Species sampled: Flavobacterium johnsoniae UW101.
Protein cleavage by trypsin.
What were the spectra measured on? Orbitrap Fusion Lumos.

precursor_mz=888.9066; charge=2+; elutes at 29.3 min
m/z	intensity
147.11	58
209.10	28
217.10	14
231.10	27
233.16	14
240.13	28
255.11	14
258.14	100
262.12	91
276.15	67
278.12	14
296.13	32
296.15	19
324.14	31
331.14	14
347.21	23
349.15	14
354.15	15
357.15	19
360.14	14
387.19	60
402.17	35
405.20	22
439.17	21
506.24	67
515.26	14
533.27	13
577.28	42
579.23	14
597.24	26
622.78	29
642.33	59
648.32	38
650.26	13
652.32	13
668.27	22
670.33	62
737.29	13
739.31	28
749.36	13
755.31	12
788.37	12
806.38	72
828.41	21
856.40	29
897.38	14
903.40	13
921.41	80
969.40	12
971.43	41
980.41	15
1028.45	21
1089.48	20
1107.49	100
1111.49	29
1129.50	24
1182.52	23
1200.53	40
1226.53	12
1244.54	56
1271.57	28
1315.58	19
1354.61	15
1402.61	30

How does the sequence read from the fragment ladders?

Neutral precursor mass: 1775.799 Da, from m/z 888.9066 at charge 2+.

In the y series, reading runs from the C-terminus and begins at water plus a proton (19.018):
y1 147.11: +128.09 = K
y2 276.15: +129.04 = E
y3 405.20: +129.05 = E
y4 506.24: +101.04 = T
y5 577.28: +71.04 = A
y6 648.32: +71.04 = A
y7 749.36: +101.04 = T
y8 806.38: +57.02 = G
y9 921.41: +115.03 = D
y10 1107.49: +186.08 = W
y11 1244.54: +137.05 = H
y12 1315.58: +71.04 = A
y13 1402.61: +87.03 = S
The whole peptide (MH+) lies 374.20 above the last y ion, matching a gap, left open

The b series is read from the N-terminus and starts from a proton (1.007):
b(n) 262.12: +261.11 = a gap consistent with F + N
b(n) 533.27: +271.15 = a gap, left open
b(n) 670.33: +137.06 = H
b(n) 856.40: +186.07 = W
b(n) 971.43: +115.03 = D
b(n) 1028.45: +57.02 = G
b(n) 1129.50: +101.05 = T
b(n) 1200.53: +71.03 = A
b(n) 1271.57: +71.04 = A

From b 262.12, y 1402.61 and the neutral mass: 113.08 = L/I

From these steps alone: <261.11>LSAHWDGTAATEEK. L stands for leucine or isoleucine, which have the same mass.

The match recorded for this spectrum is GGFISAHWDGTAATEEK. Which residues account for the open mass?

GGF accounts for the 261.11 gap (calc. 261.111).
The whole peptide comes to 1775.811 Da, against 1775.799 measured.

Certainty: 99%
Marked peaks:
- y1, 147.11
- AH internal, 209.10
- TE internal, 231.10
- y2-H2O, 258.14
- b3, 262.12
- y2, 276.15
- SAH-H2O internal, 278.12
- SAH internal, 296.13
- HW-CO internal, 296.15
- HW internal, 324.14
- TEE internal, 360.14
- y3-H2O, 387.19
- y3, 405.20
- HWD internal, 439.17
- y4, 506.24
- b6-H2O, 515.26
- b6, 533.27
- y5, 577.28
- y11++, 622.78
- a7, 642.33
- y6, 648.32
- b7-H2O, 652.32
- b7, 670.33
- y7, 749.36
- y8-H2O, 788.37
- y8, 806.38
- a8, 828.41
- b8, 856.40
- y9-H2O, 903.40
- y9, 921.41
- b9, 971.43
- b10, 1028.45
- y10-H2O, 1089.48
- y10, 1107.49
- b11-H2O, 1111.49
- b11, 1129.50
- b12-H2O, 1182.52
- b12, 1200.53
- y11-H2O, 1226.53
- y11, 1244.54
- b13, 1271.57
- y12, 1315.58
- b14-H2O, 1354.61
- y13, 1402.61